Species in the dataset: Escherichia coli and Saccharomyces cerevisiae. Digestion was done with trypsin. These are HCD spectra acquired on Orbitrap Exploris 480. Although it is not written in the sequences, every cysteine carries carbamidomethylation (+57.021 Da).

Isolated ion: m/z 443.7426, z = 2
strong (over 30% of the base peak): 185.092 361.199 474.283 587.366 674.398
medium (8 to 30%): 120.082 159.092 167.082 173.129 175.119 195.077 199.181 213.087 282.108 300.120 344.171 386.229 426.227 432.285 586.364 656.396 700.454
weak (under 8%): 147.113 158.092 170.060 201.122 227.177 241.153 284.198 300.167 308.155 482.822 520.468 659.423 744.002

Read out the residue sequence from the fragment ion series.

The precursor has m/z 443.7426 and charge 2+, which gives a neutral mass of 885.471 Da.

In the y series, reading runs from the C-terminus and begins at water plus a proton (19.018):
y1 175.119: +156.101 = R
y2 361.199: +186.080 = W
y3 474.283: +113.084 = L/I
y4 587.366: +113.083 = L/I
y5 674.398: +87.032 = S
From: last y ion; to: whole peptide (MH+); difference: 212.08 = a gap consistent with D + P

b ladder as read from the N-terminus, with a proton (1.007) as the base:
b2 213.087: +212.080 = a gap consistent with D + P
b3 300.120: +87.033 = S

Sequence with mass gaps: [212.080]SLLWR. I and L are not distinguished.

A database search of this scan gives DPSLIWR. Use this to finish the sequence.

Gap 212.080 -> DP (212.080)
Calculated mass 885.471 Da; observed 885.471 Da.

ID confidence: 0.99
Peak annotations:
y1 175.119
y2 361.199
y3 474.283
y4 587.366
y5 674.398
y6++ 386.229
b2 213.087
b3 300.120
y1-NH3 158.092
y2-NH3 344.171
b2-H2O 195.077
b3-H2O 282.108
a2 185.092
SL-CO internal 173.129
LI-CO internal 199.181
SL internal 201.122
LI internal 227.177
Imm-W 159.092